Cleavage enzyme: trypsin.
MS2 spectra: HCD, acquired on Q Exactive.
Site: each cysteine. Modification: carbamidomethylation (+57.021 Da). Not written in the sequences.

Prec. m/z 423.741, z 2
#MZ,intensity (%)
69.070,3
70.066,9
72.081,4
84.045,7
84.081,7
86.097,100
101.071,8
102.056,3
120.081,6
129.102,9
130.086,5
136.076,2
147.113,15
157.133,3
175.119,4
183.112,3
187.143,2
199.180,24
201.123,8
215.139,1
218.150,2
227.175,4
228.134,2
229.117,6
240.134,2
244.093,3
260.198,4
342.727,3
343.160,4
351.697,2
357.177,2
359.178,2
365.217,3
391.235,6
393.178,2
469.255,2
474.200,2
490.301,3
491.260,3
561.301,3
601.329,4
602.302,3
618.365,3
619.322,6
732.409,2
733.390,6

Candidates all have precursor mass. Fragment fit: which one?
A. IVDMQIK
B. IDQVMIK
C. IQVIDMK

Choice B, IDQVMIK.

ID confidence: secure, 99%
Fragment assignments:
- 72.081: immonium V
- 84.045: immonium Q-NH3
- 84.081: immonium K-NH3
- 86.097: immonium L/I
- 101.071: immonium Q
- 129.102: y1-H2O+
- 130.086: y1-NH3+
- 147.113: y1+
- 201.123: a2+
- 228.134: internal QV
- 229.117: b2+
- 244.093: internal DQ
- 260.198: y2+
- 343.160: internal DQV
- 357.177: b3+
- 391.235: y3+
- 474.200: internal DQVM
- 490.301: y4+
- 601.329: y5-NH3+
- 618.365: y5+
- 733.390: y6+